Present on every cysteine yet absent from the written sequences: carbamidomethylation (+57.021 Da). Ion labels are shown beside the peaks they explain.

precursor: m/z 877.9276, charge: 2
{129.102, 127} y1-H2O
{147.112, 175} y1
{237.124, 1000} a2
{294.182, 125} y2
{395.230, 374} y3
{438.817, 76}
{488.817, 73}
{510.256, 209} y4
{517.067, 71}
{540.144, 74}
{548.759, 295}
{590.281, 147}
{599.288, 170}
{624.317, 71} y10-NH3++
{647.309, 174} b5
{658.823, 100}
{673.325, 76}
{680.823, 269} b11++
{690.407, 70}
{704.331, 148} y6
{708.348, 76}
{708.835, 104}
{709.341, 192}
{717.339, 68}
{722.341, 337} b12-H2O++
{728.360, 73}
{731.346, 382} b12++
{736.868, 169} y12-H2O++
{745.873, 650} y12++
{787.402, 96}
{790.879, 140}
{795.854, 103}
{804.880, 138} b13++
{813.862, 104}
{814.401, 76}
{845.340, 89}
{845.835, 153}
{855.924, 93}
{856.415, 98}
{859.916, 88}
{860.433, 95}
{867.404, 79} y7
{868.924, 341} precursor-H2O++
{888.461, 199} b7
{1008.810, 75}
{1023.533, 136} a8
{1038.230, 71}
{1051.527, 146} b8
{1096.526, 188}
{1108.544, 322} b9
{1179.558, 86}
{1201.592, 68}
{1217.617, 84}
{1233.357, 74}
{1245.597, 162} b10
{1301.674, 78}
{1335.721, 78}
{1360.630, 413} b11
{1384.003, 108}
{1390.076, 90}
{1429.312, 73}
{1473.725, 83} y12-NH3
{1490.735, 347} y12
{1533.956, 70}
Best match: TYPERLQYGHDTFK (confidence 99%)
Formula: C80H115N21O24; Theoretical neutral mass: 1753.8424 Da; Error: -1.0 ppm; Backbone bonds with an ion: 9 of 13; Precursor neutral mass: 1753.841 Da

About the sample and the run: Conditions of this sample: run type: standard. Fragmentation | HCD. Sample: chemically synthesised peptides.